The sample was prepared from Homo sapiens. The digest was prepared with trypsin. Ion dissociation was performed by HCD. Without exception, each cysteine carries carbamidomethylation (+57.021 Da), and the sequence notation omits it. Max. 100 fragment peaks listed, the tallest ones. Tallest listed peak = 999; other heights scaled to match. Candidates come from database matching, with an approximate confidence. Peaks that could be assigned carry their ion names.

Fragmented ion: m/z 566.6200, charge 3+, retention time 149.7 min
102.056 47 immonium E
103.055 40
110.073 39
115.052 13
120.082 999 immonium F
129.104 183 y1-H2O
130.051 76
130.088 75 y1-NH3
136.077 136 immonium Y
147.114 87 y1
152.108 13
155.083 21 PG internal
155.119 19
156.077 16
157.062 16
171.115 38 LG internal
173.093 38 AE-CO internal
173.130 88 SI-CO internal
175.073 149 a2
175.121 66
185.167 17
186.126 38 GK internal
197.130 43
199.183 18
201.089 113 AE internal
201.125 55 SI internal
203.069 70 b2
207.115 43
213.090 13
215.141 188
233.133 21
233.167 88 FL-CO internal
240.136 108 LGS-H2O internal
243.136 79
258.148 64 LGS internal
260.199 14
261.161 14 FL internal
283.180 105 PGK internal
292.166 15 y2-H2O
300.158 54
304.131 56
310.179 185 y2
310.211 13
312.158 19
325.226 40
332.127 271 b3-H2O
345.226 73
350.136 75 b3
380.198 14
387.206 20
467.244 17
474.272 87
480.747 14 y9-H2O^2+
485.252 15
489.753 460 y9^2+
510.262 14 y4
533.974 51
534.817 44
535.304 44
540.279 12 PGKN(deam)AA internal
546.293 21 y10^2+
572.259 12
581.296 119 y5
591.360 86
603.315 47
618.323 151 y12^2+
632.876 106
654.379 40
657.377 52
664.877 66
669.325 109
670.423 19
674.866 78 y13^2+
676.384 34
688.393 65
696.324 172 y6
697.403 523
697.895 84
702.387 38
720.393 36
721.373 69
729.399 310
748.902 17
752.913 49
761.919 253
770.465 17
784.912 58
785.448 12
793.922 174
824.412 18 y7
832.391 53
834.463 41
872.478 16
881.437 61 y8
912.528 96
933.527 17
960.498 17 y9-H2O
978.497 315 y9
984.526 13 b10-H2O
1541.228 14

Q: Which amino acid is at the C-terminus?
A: The residue is lysine (K).

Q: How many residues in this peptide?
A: Length: 16 residues.

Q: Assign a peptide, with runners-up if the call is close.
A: DSFLGSIPGKN(deam)AAEYK
Certainty: 0.99
Could also be: -
Looks chimeric with: LEEM(ox)LRPLVEEGLR (3+), giving y1 175.121, b2 243.136, y3 345.226, y4 474.272, y5 603.315, y6 702.387, y8 912.528